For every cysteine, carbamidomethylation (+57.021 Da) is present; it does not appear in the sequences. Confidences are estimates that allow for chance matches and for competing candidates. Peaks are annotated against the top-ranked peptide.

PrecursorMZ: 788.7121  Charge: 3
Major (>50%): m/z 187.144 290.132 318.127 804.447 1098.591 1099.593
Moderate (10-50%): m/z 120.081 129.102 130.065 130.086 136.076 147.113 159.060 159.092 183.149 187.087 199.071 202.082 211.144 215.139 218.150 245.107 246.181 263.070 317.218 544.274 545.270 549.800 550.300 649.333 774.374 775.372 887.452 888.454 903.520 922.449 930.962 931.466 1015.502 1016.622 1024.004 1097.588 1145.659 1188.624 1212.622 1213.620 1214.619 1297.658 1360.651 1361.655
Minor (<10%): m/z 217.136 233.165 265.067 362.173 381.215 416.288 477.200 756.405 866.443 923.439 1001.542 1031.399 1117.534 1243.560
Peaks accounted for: 129.10 = y1-H2O | 130.09 = y1-NH3 | 147.11 = y1 | 159.09 = Imm-W | 246.18 = y2 | 290.13 = a2 | 317.22 = y3 | 318.13 = b2 | 416.29 = y4 | 804.45 = y8 | 866.44 = y16²⁺ | 903.52 = y9 | 922.45 = y17-NH3²⁺ | 930.96 = y17²⁺ | 931.47 = y17²⁺ M+1 | 1024.00 = y18²⁺
Putative IDs:
* MWWEDDNNKELVGTTEVAVK	near certain, 99%
Explained intensity: 35% | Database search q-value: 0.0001 | Organism: Dicentrarchus labrax
Apparently also in the isolation window: TLM(ox)DPIITEYYAK, charge 2, m/z 787.39; its peaks: 215.14 = b2 | 218.15 = y2 | 362.17 = b3 | 381.22 = y3 | 477.20 = b4 | 544.27 = y4 | 887.45 = y7 | 1097.59 = y9 | 1212.62 = y10

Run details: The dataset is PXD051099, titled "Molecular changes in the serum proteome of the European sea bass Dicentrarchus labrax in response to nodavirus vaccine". Sample: Dicentrarchus labrax. Sample conditions: material: blood serum. Proteins were subjected to digestion with trypsin. Acquisition was done on Orbitrap Exploris 480.